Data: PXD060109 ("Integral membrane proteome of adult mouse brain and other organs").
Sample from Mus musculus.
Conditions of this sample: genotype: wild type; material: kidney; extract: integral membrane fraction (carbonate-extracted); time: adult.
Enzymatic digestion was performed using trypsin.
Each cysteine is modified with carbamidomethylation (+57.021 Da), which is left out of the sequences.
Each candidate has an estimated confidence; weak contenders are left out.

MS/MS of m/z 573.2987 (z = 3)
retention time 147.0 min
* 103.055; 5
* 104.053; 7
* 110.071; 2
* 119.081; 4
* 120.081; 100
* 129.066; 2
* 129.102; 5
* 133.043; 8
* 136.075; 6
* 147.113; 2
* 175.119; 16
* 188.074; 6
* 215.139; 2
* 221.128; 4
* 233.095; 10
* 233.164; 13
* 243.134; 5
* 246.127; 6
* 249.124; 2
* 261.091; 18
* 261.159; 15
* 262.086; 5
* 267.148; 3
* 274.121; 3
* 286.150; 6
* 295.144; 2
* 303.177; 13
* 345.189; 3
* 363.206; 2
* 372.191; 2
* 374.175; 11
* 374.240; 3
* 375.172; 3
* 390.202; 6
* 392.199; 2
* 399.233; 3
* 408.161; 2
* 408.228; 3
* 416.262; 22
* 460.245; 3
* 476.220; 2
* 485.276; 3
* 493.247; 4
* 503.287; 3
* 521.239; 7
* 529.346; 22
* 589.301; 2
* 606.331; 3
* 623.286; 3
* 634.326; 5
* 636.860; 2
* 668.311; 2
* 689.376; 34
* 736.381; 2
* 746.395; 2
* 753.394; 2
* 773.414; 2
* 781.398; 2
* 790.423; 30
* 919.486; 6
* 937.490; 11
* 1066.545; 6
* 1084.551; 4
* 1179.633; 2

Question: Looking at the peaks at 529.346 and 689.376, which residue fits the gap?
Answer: A residue mass of 160.031, that of cysteine (C) with carbamidomethylation, matches the observed gap of 160.030.

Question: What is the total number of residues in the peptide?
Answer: The peptide is 13 residues long.

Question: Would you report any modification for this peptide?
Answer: No reportable modification.

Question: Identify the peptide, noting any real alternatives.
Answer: MELFLFFTCLLQR (prob. 0.99)

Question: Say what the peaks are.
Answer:
ion	m/z
immonium M	104.053
immonium F	120.081
immonium C(cam)	133.043
y1	175.119
int EL-CO	215.139
int FT-CO	221.128
a2	233.095
int LF-CO	233.164
int EL	243.134
int CL-CO	246.127
int FT	249.124
b2	261.091
int LF	261.159
int TC	262.086
int FF-CO	267.148
int CL	274.121
y2-NH3	286.150
int FF	295.144
y2	303.177
y5++	345.189
int ELF-H2O	372.191
b3	374.175
int TCL	375.172
int ELF	390.202
y3-NH3	399.233
int FLF	408.228
y3	416.262
y7-H2O++	460.245
a4	493.247
int ELFL	503.287
b4	521.239
y4	529.346
a5	606.331
b5	634.326
y5	689.376
b6	781.398
y6	790.423
y7-H2O	919.486
y7	937.490
y8-H2O	1066.545
y8	1084.551
y9-H2O	1179.633

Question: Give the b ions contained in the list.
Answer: b2, b3, b4, b5 and b6.

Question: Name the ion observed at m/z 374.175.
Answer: mz=374.175; ion=b3; description=the first 3 residues (MEL), charge 1+

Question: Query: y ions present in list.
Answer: y1, y2, y3, y4, y5, y6, y7 and y8.